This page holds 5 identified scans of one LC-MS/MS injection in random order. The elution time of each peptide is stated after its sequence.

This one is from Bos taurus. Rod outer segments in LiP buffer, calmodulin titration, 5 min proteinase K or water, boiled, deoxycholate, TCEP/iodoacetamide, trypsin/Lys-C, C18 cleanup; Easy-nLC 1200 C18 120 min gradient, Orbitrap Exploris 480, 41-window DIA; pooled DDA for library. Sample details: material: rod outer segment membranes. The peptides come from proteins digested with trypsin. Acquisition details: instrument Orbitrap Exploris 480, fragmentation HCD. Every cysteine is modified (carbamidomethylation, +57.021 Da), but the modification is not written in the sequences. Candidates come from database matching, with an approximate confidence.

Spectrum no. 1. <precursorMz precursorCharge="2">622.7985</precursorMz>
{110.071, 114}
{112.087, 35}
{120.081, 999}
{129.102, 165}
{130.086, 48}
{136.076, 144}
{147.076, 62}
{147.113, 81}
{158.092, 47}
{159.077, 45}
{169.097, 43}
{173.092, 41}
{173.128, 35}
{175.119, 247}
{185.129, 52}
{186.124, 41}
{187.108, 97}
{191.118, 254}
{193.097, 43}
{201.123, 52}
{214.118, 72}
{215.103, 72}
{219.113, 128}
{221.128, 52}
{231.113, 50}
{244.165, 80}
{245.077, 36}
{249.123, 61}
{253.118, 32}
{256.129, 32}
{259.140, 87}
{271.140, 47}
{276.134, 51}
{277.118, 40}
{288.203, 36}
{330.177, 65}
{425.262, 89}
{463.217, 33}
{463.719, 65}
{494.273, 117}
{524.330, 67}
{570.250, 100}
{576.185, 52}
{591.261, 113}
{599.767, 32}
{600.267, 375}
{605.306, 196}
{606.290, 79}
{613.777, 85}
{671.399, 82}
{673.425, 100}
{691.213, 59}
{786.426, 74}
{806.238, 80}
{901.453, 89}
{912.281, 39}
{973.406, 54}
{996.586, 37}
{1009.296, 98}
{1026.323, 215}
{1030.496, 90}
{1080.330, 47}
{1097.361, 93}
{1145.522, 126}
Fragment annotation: 175.119 [y1+ +R], 288.203 [y2+ +I], 425.262 [y3+ +H], 524.330 [y4+ +V], 671.399 [y5+ +F], 786.426 [y6+ +D], 901.453 [y7+ +D], 1030.496 [y8+ +E], 1145.522 [y9+ +D], 215.103 [b2+ +VD], 158.092 [y1-NH3+], 187.108 [a2+], 110.071 [imm(H)], 112.087 [imm(R-NH3)], 120.081 [imm(F)]
Rank 1: VDEDDFVHIR (prob. 99%)
Elution time: 65.3 minutes

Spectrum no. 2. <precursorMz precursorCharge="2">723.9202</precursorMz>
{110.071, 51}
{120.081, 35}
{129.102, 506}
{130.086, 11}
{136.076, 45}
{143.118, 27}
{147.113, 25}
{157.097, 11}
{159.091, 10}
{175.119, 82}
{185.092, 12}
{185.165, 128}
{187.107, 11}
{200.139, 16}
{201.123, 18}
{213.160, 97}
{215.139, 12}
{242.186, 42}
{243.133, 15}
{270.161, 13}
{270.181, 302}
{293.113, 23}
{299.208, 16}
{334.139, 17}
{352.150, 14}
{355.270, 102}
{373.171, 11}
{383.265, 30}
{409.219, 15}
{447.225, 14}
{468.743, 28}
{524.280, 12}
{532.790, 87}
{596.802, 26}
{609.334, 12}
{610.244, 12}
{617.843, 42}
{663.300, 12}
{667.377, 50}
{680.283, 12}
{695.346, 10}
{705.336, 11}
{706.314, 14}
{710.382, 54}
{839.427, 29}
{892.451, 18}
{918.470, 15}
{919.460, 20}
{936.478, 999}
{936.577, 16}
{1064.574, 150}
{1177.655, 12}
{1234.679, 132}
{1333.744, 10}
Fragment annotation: 175.119 [y1+ +R], 609.334 [y5+], 710.382 [y6+ +T], 839.427 [y7+ +E], 936.478 [y8+ +P], 468.743 [y8++], 1064.574 [y9+ +K], 532.790 [y9++], 1177.655 [y10+ +L], 1234.679 [y11+ +G], 617.843 [y11++], 1333.744 [y12+ +V], 667.377 [y12++], 213.160 [b2+ +IV], 270.181 [b3+ +G], 383.265 [b4+ +L], 918.470 [y8-H2O+], 919.460 [y8-NH3+], 524.280 [y9-NH3++], 185.165 [a2+], 242.186 [a3+], 355.270 [a4+], 129.102 [int(VG-CO)], 157.097 [int(VG)], 299.208 [int(GLK)], 663.300 [int(PETTYA)], 136.076 [imm(Y)]
Rank 1: IVGLKPETTYAVR (prob. 99%)
Elution time: 62.3 minutes

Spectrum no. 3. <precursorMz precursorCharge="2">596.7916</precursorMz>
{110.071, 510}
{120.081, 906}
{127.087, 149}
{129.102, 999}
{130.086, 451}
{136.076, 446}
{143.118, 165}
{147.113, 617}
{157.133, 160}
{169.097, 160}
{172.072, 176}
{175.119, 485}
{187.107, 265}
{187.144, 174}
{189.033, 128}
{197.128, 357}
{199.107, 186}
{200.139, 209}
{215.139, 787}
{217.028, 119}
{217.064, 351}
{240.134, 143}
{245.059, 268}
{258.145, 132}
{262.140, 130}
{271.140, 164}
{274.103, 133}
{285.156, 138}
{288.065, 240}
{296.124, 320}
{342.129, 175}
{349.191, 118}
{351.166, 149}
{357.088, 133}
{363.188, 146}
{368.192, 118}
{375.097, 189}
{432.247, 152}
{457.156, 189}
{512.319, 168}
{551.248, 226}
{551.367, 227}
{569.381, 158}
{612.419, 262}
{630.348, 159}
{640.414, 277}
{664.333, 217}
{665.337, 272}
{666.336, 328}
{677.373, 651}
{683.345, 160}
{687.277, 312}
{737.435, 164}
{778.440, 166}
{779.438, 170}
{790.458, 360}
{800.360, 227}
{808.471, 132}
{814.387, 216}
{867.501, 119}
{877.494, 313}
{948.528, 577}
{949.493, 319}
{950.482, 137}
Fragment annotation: 175.119 [y1+ +R], 677.373 [y6+], 790.458 [y7+ +L], 877.494 [y8+ +S], 948.528 [y9+ +A], 245.059 [b2+ +M(+15.99)D(-18.01)], 687.277 [b7+], 800.360 [b8+ +L], 217.064 [a2+], 240.134 [int(SLG-H2O)], 258.145 [int(SLG)], 285.156 [int(LGN)], 120.081 [imm(F)]
Rank 1: M(+15.99)D(-18.01)ASLGNLFAR (prob. 90%)
Elution time: 85.9 minutes

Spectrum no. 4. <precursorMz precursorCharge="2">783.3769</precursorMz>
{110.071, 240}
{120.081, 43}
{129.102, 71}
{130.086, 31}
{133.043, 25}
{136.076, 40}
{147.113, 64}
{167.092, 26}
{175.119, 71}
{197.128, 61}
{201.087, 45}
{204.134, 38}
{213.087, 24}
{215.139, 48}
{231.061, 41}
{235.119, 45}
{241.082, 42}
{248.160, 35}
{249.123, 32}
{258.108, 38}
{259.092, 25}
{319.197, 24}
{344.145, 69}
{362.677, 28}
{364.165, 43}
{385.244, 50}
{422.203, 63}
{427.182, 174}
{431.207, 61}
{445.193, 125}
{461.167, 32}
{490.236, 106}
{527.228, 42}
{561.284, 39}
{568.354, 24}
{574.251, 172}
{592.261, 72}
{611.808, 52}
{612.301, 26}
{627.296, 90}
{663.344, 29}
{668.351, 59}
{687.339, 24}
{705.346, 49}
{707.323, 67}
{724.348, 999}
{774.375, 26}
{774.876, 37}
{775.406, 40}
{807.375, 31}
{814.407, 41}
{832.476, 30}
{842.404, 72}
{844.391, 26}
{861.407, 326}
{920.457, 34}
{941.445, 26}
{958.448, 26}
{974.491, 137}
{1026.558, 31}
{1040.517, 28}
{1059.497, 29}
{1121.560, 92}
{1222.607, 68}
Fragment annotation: 175.119 [y1+ +R], 490.236 [y5+], 627.296 [y6+ +H], 724.348 [y7+ +P], 362.677 [y7++], 861.407 [y8+ +H], 431.207 [y8++], 974.491 [y9+ +L], 1121.560 [y10+ +F], 561.284 [y10++], 1222.607 [y11+ +T], 611.808 [y11++], 668.351 [y12++ +I], 231.061 [b2+ +DD], 344.145 [b3+ +I], 445.193 [b4+ +T], 592.261 [b5+ +F], 705.346 [b6+ +L], 842.404 [b7+ +H], 707.323 [y7-NH3+], 422.203 [y8-H2O++], 427.182 [b4-H2O+], 574.251 [b5-H2O+], 687.339 [b6-H2O+], 814.407 [a7+], 774.375 [precursor-H2O++], 197.128 [int(IT-H2O)], 215.139 [int(IT)], 235.119 [int(HP)], 249.123 [int(TF)], 110.071 [imm(H)], 120.081 [imm(F)], 774.876 [precursor-H2O++ 13C]
Rank 1: DDITFLHPHGGNSR (prob. 99%)
Elution time: 55.2 minutes

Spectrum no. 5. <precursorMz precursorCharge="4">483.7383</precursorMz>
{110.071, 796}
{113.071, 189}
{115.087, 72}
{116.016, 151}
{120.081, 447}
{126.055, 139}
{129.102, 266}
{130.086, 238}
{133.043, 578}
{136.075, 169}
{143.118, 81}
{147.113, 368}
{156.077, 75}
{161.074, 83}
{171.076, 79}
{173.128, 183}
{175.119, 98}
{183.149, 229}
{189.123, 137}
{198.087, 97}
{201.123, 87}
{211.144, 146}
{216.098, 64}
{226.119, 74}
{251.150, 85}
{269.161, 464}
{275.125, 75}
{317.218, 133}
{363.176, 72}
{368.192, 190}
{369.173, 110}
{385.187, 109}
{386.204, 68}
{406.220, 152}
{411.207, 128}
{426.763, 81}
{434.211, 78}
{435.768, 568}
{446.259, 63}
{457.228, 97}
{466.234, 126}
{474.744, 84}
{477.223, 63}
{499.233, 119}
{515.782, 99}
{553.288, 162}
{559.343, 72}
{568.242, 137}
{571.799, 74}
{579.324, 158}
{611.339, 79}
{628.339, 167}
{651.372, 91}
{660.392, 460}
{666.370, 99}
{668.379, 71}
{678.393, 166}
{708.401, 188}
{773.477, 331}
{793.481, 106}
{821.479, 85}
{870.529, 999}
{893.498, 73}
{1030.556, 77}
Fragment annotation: 269.161 [y2+ +HL], 406.220 [y3+ +H], 136.075 [y3+++], 553.288 [y4+ +F], 666.370 [y5+ +L], 893.498 [y7+ +NI], 1030.556 [y8+ +H], 515.782 [y8++], 628.339 [y10++ +PQ], 216.098 [b2+ +QS], 386.204 [b4+ +LG], 251.150 [y2-H2O+], 198.087 [b2-H2O+], 368.192 [b4-H2O+], 369.173 [b4-NH3+], 499.233 [b5-H2O+], 568.242 [b10-H2O++], 363.176 [int(PQH)], 477.223 [int(PQHN)], 110.071 [imm(H)], 120.081 [imm(F)], 133.043 [imm(C(cam))]
Rank 1: QSLGMCPQHNILFHHL (prob. 99%)
Elution time: 82.2 minutes